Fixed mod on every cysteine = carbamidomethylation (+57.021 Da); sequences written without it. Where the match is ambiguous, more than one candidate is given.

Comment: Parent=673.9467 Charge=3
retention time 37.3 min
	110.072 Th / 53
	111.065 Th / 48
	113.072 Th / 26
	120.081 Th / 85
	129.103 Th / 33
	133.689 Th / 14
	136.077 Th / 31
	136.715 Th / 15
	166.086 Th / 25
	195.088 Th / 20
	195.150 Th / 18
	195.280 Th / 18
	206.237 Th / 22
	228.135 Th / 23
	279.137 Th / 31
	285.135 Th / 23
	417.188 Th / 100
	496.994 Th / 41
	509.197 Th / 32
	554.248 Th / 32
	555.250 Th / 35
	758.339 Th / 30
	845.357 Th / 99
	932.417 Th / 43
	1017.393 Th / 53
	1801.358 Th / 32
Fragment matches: 166.086 y(1) +F, 417.188 y(4) +GGH, 554.248 y(5) +H, 758.339 y(7) +GF, 845.357 y(8) +S, 932.417 y(9) +S, 1017.393 b(12), 509.197 b(12)++, 285.135 y(2)-H2O, 195.088 int(GH), 110.072 imm H, 120.081 imm F, 136.077 imm Y
Proposed peptides:
* GMGGHGYGGAGDASSGFHGGHF (prob. 90%)
Chemical formula: C86H114N28O28S
Calculated mass: 2018.8078 Da
Explained intensity: 64%
Species: Homo sapiens
Measured neutral mass: 2018.818 Da
Residues the ladder does not order: G1-D12, G16-F17, G19-H21

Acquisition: The sample was prepared from Homo sapiens. Note that fragmentation was by HCD.